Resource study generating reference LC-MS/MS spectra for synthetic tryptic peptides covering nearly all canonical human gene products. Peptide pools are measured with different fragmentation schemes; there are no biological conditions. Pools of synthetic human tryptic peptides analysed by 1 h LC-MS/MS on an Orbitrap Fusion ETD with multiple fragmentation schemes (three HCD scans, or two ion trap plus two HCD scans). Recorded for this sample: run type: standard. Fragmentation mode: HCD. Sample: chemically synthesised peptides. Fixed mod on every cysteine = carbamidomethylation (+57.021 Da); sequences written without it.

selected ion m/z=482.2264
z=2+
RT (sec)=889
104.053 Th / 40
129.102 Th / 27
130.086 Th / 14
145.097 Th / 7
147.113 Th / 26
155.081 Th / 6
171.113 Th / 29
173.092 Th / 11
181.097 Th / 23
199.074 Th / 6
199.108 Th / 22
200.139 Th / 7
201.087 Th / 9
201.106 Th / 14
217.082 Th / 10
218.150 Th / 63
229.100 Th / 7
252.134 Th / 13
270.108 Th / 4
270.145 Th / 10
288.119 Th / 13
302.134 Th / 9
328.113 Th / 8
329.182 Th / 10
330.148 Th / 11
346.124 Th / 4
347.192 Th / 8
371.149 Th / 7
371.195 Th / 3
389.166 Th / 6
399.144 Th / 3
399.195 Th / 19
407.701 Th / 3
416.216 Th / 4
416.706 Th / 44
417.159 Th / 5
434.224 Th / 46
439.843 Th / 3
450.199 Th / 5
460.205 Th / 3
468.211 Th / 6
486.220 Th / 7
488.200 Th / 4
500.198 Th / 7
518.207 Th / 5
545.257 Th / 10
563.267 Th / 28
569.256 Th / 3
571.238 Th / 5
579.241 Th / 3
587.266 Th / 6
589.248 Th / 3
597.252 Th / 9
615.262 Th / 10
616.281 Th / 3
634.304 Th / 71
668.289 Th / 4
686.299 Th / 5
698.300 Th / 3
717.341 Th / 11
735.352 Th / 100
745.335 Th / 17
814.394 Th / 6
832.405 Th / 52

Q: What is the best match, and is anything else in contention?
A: MPTAESEAK, confident, 99%

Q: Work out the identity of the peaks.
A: 104.05 -> Imm-M, 129.10 -> y1-H2O, 130.09 -> y1-NH3, 145.10 -> internal TA-CO, 147.11 -> y1, 155.08 -> internal TA-H2O, 171.11 -> internal PT-CO, 173.09 -> internal TA, 181.10 -> internal PT-H2O, 199.07 -> internal ES-H2O, 199.11 -> internal PT, 200.14 -> y2-H2O, 201.09 -> internal AE, 201.11 -> a2, 217.08 -> internal ES, 218.15 -> y2, 229.10 -> b2, 252.13 -> internal PTA-H2O, 270.11 -> internal AES-H2O, 270.15 -> internal PTA, 288.12 -> internal AES, 302.13 -> internal TAE, 328.11 -> internal ESE-H2O, 329.18 -> y3-H2O, 330.15 -> b3, 346.12 -> internal ESE, 347.19 -> y3, 389.17 -> internal TAES, 407.70 -> y8-H2O++, 416.22 -> y4-H2O, 416.71 -> y8++, 417.16 -> internal AESE, 434.22 -> y4, 486.22 -> internal PTAES, 545.26 -> y5-H2O, 563.27 -> y5, 615.26 -> internal PTAESE, 634.30 -> y6, 717.34 -> y7-H2O, 735.35 -> y7, 814.39 -> y8-H2O, 832.41 -> y8

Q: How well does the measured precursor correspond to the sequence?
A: Expected m/z 482.2262; deviation +0.4 ppm.

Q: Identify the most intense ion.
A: The m/z 735.352 peak is y7, meaning the last 7 residues (TAESEAK), charge 1+.

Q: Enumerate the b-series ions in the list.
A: b2 and b3.

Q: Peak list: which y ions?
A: y1, y2, y3, y4, y5, y6, y7 and y8.